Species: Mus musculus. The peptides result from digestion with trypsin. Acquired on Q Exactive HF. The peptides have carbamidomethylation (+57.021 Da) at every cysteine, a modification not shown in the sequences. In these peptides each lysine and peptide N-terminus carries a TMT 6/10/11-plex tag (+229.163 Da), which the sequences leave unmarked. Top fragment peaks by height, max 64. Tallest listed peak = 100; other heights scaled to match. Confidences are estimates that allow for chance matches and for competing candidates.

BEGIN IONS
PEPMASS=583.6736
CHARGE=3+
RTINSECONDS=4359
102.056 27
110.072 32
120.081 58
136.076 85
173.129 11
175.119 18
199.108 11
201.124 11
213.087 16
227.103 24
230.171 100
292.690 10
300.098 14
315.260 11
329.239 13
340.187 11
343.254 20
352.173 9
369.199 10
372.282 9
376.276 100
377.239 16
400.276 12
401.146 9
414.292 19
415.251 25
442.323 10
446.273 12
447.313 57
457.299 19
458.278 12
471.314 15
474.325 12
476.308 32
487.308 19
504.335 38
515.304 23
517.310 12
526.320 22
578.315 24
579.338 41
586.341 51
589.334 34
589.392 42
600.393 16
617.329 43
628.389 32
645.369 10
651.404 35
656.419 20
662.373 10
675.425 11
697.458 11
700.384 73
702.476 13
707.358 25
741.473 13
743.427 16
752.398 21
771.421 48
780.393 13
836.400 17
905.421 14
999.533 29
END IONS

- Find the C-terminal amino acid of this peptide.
  Lysine, K.

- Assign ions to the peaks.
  [(376.276, "y1 +K"), (504.335, "y2 +Q"), (651.404, "y3 +F"), (343.254, "b1 +L"), (414.292, "b2 +A"), (471.314, "b3 +G"), (586.341, "b4 +D"), (700.384, "b5 +N"), (771.421, "b6 +A"), (999.533, "b8 +LD"), (487.308, "y2-NH3"), (315.260, "a1"), (743.427, "a6"), (120.081, "immonium F"), (230.171, "tag ion")]

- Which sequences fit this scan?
  1. LAGDNALDVFQK	firm